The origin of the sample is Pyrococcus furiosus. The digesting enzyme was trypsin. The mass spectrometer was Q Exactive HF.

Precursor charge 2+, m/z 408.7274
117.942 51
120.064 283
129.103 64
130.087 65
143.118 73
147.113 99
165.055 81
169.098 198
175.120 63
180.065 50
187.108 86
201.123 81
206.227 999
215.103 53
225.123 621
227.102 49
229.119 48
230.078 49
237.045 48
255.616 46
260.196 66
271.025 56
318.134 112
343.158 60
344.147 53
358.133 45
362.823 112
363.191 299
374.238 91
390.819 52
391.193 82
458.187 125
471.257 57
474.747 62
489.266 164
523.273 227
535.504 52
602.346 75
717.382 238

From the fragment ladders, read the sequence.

Taking the precursor at m/z 408.7274 with its charge of 2+, we get a neutral mass of 815.440 Da.

y-ion ladder, read starting at the C-terminus, from H2O plus a proton (19.018):
y1 147.113: +128.095 = K
y2 260.196: +113.083 = L/I
y3 374.238: +114.042 = N
y4 489.266: +115.028 = D
y5 602.346: +113.080 = L/I
y6 717.382: +115.036 = D
Remaining mass between the last y ion and MH+: 99.07 = V

The peptide that matches is VDIDNIK, with a calculated mass of 815.439 Da. The steps do not tell L from I, so the letters chosen there are not shown by the ladders.

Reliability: 99%
Identified fragments:
| m/z | ion |
|---|---|
| 129.103 | y1-H2O+ |
| 130.087 | y1-NH3+ |
| 147.113 | y1+ |
| 187.108 | a2+ |
| 215.103 | b2+ |
| 260.196 | y2+ |
| 374.238 | y3+ |
| 471.257 | y4-H2O+ |
| 489.266 | y4+ |
| 602.346 | y5+ |
| 717.382 | y6+ |